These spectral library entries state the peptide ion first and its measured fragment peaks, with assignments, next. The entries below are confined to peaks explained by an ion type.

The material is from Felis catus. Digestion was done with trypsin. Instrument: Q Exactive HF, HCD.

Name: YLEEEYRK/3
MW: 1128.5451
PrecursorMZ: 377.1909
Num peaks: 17
74.061 34 y1^2
84.045 22 E-H2O immonium
84.081 63 K-NH3 immonium
86.097 100 L/I immonium
102.055 14 E immonium
112.088 8 R-NH3 immonium
129.102 49 y1-H2O
130.086 19 y1-NH3
136.076 30 Y immonium
147.113 18 y1
233.642 8 y3^2
289.161 32 y4-H2O^2
303.213 14 y2
353.680 17 y5-H2O^2
406.200 18 b3
466.278 20 y3
595.320 18 y4
Certainty: 0.95

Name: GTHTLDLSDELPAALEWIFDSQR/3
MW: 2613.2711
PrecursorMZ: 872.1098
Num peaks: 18
120.081 85 F immonium
159.092 25 W immonium
175.120 62 y1
240.135 87 PAA internal
353.219 21 LPAA internal
373.190 22 y3-NH3
390.210 100 y3
505.239 22 y4
625.296 18 b6
652.304 87 y5
738.385 18 b7
765.383 81 y6
825.403 23 b8
951.469 100 y7
1069.479 57 b10
1080.505 59 y8
1182.554 25 b11
1432.720 29 y12
Certainty: 0.99

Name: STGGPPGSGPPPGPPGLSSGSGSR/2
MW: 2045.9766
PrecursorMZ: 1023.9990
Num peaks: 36
155.082 20 GP internal
175.120 22 y1
212.103 8 GGP internal
216.098 14 TGG internal
252.135 27 GPP internal
262.151 7 y2
285.119 7 b4-H2O
309.155 6 GGPP internal
339.167 15 PPGS internal
382.172 7 b5-H2O
396.188 21 PPGSG internal
463.224 8 y5
536.247 7 b7-H2O
550.256 15 y6
626.818 44 y14^2
637.293 24 y7
675.346 43 y15^2
680.301 16 b9-H2O
698.309 11 b9
824.407 21 y19^2
863.928 7 y20-H2O^2
864.425 15 y20-NH3^2
872.936 77 y20^2
873.438 100 y20^2 iso1
904.453 27 y10
1001.503 52 y11
1058.513 15 y12
1155.578 62 y13
1234.623 7 y14-H2O
1235.611 6 y14-NH3
1252.634 60 y14
1349.683 62 y15
1406.708 50 y16
1493.720 17 y17
1550.742 13 y18
1647.811 36 y19
Certainty: 0.99